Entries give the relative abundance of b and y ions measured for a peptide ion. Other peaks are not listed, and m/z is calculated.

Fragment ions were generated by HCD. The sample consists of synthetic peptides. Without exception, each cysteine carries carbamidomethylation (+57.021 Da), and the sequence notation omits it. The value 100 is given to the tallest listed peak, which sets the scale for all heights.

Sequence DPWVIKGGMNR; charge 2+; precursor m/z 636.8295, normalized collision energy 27
(175.1190, 2%) = y1
(213.0870, 3%) = b2
(399.1663, 14%) = b3
(437.7500, 2%) = y8^2
(477.2238, 2%) = y4
(498.2347, 13%) = b4
(530.7897, 13%) = y9^2
(534.2453, 19%) = y5
(579.3160, 100%) = y10^2
(611.3188, 5%) = b5
(662.3403, 16%) = y6
(775.4243, 23%) = y7
(874.4927, 11%) = y8
(1060.5720, 3%) = y9

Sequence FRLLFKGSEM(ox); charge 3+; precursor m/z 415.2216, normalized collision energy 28
(166.0532, 73%) = y1
(209.1341, 4%) = b3^2
(265.6761, 3%) = b4^2
(295.0958, 2%) = y2
(304.1768, 32%) = b2
(403.2578, 3%) = b6^2
(417.2609, 68%) = b3
(431.7685, 6%) = b7^2
(439.1493, 2%) = y4
(475.2845, 34%) = b8^2
(530.3449, 100%) = b4
(539.8058, 52%) = b9^2
(567.2443, 14%) = y5
(677.4133, 85%) = b5
(714.3127, 14%) = y6
(805.5083, 11%) = b6
(862.5298, 3%) = b7

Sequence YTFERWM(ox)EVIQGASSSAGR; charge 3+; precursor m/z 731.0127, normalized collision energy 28
(175.1190, 4%) = y1
(232.1404, 2%) = y2
(265.1183, 10%) = b2
(303.1775, 2%) = y3
(390.2096, 8%) = y4
(410.6990, 7%) = y9^2
(467.2411, 5%) = y10^2
(477.2416, 12%) = y5
(515.7262, 6%) = b7^2
(541.2293, 1%) = b4
(564.2736, 31%) = y6
(580.2475, 29%) = b8^2
(629.7817, 29%) = b9^2
(635.3107, 20%) = y7
(686.3237, 5%) = b10^2
(692.3322, 100%) = y8
(697.3304, 3%) = b5
(750.3530, 4%) = b11^2
(778.8638, 8%) = b12^2
(820.3907, 67%) = y9
(883.4097, 1%) = b6
(890.4258, 4%) = y16^2
(933.4749, 28%) = y10
(963.9600, 14%) = y17^2
(1014.4838, 3%) = y18^2
(1030.4451, 4%) = b7
(1159.4877, 15%) = b8
(1258.5562, 25%) = b9
(1371.6401, 13%) = b10

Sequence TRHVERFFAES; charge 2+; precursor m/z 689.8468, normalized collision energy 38
(106.0499, 16%) = y1
(235.0925, 10%) = y2
(258.1561, 62%) = b2
(306.1296, 4%) = y3
(312.1666, 11%) = b5^2
(390.2172, 55%) = b6^2
(395.2150, 19%) = b3
(463.7514, 12%) = b7^2
(494.2834, 24%) = b4
(537.2856, 18%) = b8^2
(561.2723, 26%) = y9^2
(572.8041, 18%) = b9^2
(623.3260, 94%) = b5
(637.3254, 51%) = b10^2
(639.3229, 20%) = y10^2
(756.3675, 30%) = y6
(885.4101, 45%) = y7
(984.4785, 65%) = y8
(1121.5375, 100%) = y9

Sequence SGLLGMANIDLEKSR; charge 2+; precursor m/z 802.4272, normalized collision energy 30
(145.0608, 1%) = b2
(175.1190, 6%) = y1
(258.1448, 86%) = b3
(262.1510, 10%) = y2
(371.2289, 8%) = b4
(390.2459, 13%) = y3
(428.2504, 13%) = b5
(519.2885, 9%) = y4
(523.2855, 5%) = y9^2
(559.2908, 8%) = b6
(588.8057, 12%) = y10^2
(617.3165, 38%) = y11^2
(630.3279, 5%) = b7
(632.3726, 25%) = y5
(673.8585, 47%) = y12^2
(730.4005, 10%) = y13^2
(744.3709, 3%) = b8
(747.3995, 32%) = y6
(758.9113, 2%) = y14^2
(857.4550, 4%) = b9
(860.4836, 17%) = y7
(972.4819, 1%) = b10
(974.5266, 49%) = y8
(1045.5636, 73%) = y9
(1176.6041, 29%) = y10
(1233.6256, 100%) = y11
(1346.7097, 16%) = y12

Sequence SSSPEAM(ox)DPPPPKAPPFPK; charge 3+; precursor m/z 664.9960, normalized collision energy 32
(147.1128, 2%) = y1
(175.0713, 4%) = b2
(244.1656, 21%) = y2
(441.2658, 2%) = y8^2
(489.7922, 21%) = y9^2
(538.3186, 19%) = y10^2
(585.3395, 15%) = y5
(586.8450, 100%) = y11^2
(644.3585, 1%) = y12^2
(656.3766, 4%) = y6
(717.8762, 2%) = y13^2
(753.3947, 5%) = y14^2
(784.4716, 2%) = y7
(817.9160, 2%) = y15^2
(821.2982, 1%) = b8
(866.4424, 7%) = y16^2
(881.5244, 11%) = y8
(909.9584, 1%) = y17^2
(978.5771, 14%) = y9
(1075.6299, 6%) = y10
(1172.6826, 14%) = y11

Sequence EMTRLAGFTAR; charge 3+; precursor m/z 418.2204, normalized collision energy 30
(175.1190, 27%) = y1
(246.1561, 12%) = y2
(247.6397, 2%) = y4^2
(347.2037, 49%) = y3
(446.2616, 11%) = y8^2
(494.2722, 17%) = y4
(496.7854, 52%) = y9^2
(551.2936, 100%) = y5
(562.3057, 19%) = y10^2
(622.3307, 19%) = y6
(735.4148, 5%) = y7
(759.3818, 2%) = b7

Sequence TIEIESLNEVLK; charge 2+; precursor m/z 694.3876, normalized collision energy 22
(147.1128, 14%) = y1
(215.1390, 100%) = b2
(260.1969, 12%) = y2
(344.1816, 75%) = b3
(359.2653, 5%) = y3
(457.2657, 23%) = b4
(466.2584, 3%) = y8^2
(488.3079, 5%) = y4
(522.8004, 2%) = y9^2
(586.3083, 12%) = b5
(587.3217, 22%) = y10^2
(602.3508, 17%) = y5
(643.8638, 3%) = y11^2
(673.3403, 3%) = b6
(715.4349, 9%) = y6
(786.4244, 1%) = b7
(802.4669, 29%) = y7
(931.5095, 37%) = y8
(1029.5099, 1%) = b9
(1044.5935, 25%) = y9
(1128.5782, 2%) = b10
(1173.6361, 51%) = y10
(1241.6624, 1%) = b11